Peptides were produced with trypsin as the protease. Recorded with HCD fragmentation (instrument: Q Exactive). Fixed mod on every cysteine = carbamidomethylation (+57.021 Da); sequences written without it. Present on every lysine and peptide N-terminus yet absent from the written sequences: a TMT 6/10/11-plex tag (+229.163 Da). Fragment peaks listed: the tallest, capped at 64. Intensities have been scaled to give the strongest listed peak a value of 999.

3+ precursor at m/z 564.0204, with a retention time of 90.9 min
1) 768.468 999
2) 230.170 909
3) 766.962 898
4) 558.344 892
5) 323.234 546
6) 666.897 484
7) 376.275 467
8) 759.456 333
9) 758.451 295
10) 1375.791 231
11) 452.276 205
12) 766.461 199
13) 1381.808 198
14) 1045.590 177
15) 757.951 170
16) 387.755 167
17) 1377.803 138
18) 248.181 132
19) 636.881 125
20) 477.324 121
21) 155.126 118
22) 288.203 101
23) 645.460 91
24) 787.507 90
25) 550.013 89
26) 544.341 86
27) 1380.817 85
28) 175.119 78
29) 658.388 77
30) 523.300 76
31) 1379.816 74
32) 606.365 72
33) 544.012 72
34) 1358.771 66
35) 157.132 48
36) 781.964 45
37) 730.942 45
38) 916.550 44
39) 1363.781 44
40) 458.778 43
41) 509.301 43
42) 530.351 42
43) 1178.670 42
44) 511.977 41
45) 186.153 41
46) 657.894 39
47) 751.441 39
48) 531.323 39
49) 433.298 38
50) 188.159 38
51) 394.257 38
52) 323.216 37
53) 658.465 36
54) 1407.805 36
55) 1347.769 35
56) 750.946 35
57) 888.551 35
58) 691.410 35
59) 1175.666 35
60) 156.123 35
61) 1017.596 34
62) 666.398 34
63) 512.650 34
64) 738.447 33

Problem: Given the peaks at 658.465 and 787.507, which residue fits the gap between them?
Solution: The gap equals 129.042 and corresponds to glutamate (E), which has a residue mass of 129.043.

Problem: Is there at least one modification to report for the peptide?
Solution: Negative.

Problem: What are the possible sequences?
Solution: AKEEELRK (almost certain)

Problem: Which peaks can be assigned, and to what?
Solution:
376.275: y1
645.460: y3
323.234: y3²⁺
387.755: y4²⁺
452.276: y5²⁺
658.465: b2
787.507: b3
394.257: b3²⁺
916.550: b4
458.778: b4²⁺
1045.590: b5
523.300: b5²⁺
657.894: b7²⁺
888.551: a4
1017.596: a5
558.344: precursor-NH3³⁺
230.170: tag ion

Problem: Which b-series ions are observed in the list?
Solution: b2, b3, b4, b5 and b7.

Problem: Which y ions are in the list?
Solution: y1, y3, y4 and y5.

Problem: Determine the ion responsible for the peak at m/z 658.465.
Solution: The peak at m/z 658.465 comes from b2, that is, the first 2 residues (AK), charge 1+.

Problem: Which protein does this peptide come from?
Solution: KH domain-containing, RNA-binding, signal transduction-associated protein 1 (KHDRBS1, Q07666), residues 207 to 214 (not unique: other genes encoding it, 3).